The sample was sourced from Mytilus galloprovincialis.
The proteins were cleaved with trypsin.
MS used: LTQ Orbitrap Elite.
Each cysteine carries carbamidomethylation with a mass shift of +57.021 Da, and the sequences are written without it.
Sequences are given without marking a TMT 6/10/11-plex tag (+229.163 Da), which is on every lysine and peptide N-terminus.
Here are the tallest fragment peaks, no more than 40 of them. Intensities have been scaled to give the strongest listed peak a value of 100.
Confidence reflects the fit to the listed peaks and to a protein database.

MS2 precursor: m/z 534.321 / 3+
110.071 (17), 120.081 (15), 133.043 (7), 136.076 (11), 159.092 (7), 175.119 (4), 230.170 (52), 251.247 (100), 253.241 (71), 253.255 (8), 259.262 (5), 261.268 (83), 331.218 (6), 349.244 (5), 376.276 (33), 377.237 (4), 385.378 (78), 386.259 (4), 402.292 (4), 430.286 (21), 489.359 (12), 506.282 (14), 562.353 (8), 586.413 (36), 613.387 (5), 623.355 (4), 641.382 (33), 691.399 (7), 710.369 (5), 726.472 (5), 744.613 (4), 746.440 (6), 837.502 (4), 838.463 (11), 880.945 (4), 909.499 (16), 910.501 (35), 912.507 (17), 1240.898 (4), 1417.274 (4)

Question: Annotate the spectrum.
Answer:
376.276,y1 +K
489.359,y2 +I
586.413,y3 +P
746.440,y4 +C
331.218,b1 +T
430.286,b2 +V
641.382,b4 +PN
837.502,b6-H2O
402.292,a2
613.387,a4
133.043,imm(C(cam))
230.170,whole tag

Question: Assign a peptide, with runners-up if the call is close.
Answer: TVPNLTCPIK
Conf.: 99%

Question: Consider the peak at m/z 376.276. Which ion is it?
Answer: m/z 376.276 is due to y1, that is, the last residue (K), charge 1+.